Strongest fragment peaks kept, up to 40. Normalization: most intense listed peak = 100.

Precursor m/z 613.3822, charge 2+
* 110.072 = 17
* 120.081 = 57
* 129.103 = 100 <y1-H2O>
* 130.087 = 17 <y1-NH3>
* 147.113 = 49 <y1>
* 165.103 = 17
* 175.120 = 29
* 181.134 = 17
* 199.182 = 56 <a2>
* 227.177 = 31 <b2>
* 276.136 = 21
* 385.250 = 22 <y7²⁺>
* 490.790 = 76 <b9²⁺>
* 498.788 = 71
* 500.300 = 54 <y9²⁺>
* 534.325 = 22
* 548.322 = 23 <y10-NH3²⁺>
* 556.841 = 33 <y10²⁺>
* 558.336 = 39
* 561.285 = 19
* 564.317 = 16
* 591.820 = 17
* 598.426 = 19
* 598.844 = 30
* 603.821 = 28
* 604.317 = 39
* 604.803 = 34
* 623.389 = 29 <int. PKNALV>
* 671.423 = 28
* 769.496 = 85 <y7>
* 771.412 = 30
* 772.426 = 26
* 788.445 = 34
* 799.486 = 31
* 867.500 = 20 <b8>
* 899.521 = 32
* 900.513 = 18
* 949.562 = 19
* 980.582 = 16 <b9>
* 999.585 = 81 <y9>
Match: ILTEPKNALVK
Estimated probability: 0.99
Also possible: -
Molecular formula: C56H100N14O16 | Calculated mass: 1224.7442 Da | Cleavages seen: 6 of 10 | Observed mass: 1224.750 Da | Residues whose order the peaks leave open: T3-E4, P5-A8

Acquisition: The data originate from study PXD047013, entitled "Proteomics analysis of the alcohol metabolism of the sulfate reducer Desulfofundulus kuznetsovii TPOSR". Sample organism: Desulfofundulus sp. TPOSR. The sample: strain: TPOSR (DSM 110707); genome: GCF_011393055.1; material: cells; treatment: lactate (20 mM) as electron donor; time: mid-exponential phase. The proteins had been digested by trypsin. Instrument: Orbitrap Exploris 480; fragmentation: HCD.